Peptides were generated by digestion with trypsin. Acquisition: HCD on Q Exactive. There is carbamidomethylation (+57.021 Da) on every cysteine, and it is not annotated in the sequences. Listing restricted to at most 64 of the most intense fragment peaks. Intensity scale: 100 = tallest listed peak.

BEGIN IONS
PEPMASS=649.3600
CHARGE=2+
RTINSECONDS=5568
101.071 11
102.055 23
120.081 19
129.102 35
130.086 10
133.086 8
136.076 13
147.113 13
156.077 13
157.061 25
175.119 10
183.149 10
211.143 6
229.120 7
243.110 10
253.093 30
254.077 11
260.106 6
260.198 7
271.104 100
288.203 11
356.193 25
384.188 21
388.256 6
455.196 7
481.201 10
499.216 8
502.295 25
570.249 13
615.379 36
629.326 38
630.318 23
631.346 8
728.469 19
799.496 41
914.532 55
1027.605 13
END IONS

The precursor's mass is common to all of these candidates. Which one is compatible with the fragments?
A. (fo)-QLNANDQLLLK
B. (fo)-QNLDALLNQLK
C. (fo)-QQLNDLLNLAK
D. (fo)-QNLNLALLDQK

Selected: B, (fo)-QNLDALLNQLK.

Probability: 90%
Peaks accounted for: 101.071 immonium Q, 129.102 y1-H2O, 130.086 y1-NH3, 147.113 y1, 157.061 b1, 229.120 int(LD), 243.110 a2, 253.093 b2-H2O, 254.077 b2-NH3, 260.198 y2, 271.104 b2, 356.193 a3, 384.188 b3, 388.256 y3, 481.201 b4-H2O, 499.216 b4, 502.295 y4, 570.249 b5, 615.379 y5, 728.469 y6, 799.496 y7, 914.532 y8, 1027.605 y9